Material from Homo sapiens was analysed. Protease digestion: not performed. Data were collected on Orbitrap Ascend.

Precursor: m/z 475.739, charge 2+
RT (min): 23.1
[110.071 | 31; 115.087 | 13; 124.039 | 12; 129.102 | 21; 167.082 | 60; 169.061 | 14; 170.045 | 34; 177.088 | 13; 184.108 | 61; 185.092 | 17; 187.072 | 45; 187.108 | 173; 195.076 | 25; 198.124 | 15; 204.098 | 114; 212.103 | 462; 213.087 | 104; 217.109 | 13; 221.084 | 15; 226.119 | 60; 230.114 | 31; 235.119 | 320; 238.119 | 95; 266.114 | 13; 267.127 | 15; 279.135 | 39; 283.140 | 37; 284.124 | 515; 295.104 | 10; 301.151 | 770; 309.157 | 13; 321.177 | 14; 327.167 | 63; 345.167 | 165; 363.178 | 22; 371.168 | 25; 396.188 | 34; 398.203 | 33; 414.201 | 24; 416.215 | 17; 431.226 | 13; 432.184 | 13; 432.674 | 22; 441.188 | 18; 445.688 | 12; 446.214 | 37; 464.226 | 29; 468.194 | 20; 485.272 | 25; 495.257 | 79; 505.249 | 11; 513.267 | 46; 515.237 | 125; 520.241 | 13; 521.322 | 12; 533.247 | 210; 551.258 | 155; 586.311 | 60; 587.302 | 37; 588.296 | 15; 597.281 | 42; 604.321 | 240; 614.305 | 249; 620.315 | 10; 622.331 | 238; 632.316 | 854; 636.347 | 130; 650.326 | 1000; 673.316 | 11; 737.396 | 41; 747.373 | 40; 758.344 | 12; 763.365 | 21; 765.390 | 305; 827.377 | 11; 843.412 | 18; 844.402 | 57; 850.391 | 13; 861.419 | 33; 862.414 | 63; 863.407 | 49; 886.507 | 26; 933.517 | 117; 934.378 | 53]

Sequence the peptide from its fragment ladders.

The neutral mass of the precursor (m/z 475.739, 2+) is 949.463 Da.

y series read C-terminus first; origin at water plus a proton (19.018):
y2 204.098: +185.080 = perhaps A + N, or G + Q (order unknown)
y3 301.151: +97.053 = P
y? 588.296: +287.145 = perhaps M + R, or T + W (order unknown)
Beyond the last y ion, up to the whole peptide (MH+): 362.17 = an unassigned stretch

We read the b series from the N-terminus, starting from a proton (1.007):
b2 235.119: +234.112 = perhaps A + Y, or F + S, or H + P (order unknown)
b3 363.178: +128.059 = Q
b4 464.226: +101.048 = T
b5 551.258: +87.032 = S
b6 650.326: +99.068 = V
b7 747.373: +97.047 = P
b8 861.419: +114.046 = N
Difference between MH+ less water and the last b ion: 71.04 = A

So far the sequence reads [234.112]QTSVPNA, with masses in place of the unread parts.

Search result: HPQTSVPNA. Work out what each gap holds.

HP accounts for the 234.112 gap (calc. 234.112).
The whole peptide comes to 949.462 Da, against 949.463 measured.

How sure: confident
Peaks accounted for: 204.098 (y2+) | 301.151 (y3+) | 588.296 (y6+) | 235.119 (b2+) | 363.178 (b3+) | 464.226 (b4+) | 551.258 (b5+) | 650.326 (b6+) | 747.373 (b7+) | 861.419 (b8+) | 187.072 (y2-NH3+) | 283.140 (y3-H2O+) | 284.124 (y3-NH3+) | 217.109 (b2-H2O+) | 345.167 (b3-H2O+) | 446.214 (b4-H2O+) | 533.247 (b5-H2O+) | 267.127 (b5-H2O++) | 632.316 (b6-H2O+) | 843.412 (b8-H2O+) | 844.402 (b8-NH3+) | 622.331 (a6+) | 184.108 (PN-CO internal) | 187.108 (SV internal) | 198.124 (PQ-CO internal) | 212.103 (PN internal) | 226.119 (PQ internal) | 230.114 (QT internal) | 309.157 (PQT-H2O internal) | 327.167 (PQT internal) | 398.203 (SVPN internal) | 414.201 (PQTS internal) | 416.215 (QTSV internal) | 513.267 (PQTSV internal) | 110.071 (imm. H)
Apparently also in the isolation window: TSDKPGSPY, 2+, precursor 476.23. Ions: 279.135 (y2+) | 520.241 (y5+) | 673.316 (b7+) | 763.365 (y7+) | 850.391 (y8+)